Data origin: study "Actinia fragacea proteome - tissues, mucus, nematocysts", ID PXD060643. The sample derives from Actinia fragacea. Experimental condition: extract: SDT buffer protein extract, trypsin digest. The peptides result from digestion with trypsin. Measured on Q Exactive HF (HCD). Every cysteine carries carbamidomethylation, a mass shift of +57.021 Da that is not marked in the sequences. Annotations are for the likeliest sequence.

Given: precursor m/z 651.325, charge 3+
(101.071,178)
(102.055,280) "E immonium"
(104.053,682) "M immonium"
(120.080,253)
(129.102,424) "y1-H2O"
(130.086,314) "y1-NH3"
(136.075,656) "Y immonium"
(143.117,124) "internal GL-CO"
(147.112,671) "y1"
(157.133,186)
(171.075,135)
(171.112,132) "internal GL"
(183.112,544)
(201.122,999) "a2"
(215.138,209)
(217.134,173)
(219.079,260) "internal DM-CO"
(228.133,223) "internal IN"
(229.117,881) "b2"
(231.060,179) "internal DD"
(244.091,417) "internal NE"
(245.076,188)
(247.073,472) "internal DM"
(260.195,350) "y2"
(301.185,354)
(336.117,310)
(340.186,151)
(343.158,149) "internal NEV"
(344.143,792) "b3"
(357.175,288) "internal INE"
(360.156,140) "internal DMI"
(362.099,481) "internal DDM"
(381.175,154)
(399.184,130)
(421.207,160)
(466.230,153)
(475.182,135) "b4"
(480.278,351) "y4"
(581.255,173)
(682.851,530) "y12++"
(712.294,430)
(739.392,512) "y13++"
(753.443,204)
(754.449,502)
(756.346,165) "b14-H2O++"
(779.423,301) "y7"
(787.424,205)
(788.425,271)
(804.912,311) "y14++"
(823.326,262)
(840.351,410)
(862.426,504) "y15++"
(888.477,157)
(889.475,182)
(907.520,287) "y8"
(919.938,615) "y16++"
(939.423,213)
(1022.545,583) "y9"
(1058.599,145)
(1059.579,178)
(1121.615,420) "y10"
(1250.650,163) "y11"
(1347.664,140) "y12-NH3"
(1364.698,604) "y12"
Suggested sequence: LDDMINEVDKEGLGYIK
Confidence in the match: high, 99%
Modifications: none
Calculated monoisotopic mass: 1950.9608 Da
Matched intensity: 69%
Bond coverage: 13 of 16
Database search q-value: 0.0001
Protein: Calmodulin-like protein 12 (LOC116305655, A0A6P8IVY0)
Protein positions: 230-246
Observed mass: 1950.953 Da
Peptide ends: one end was not made by the enzyme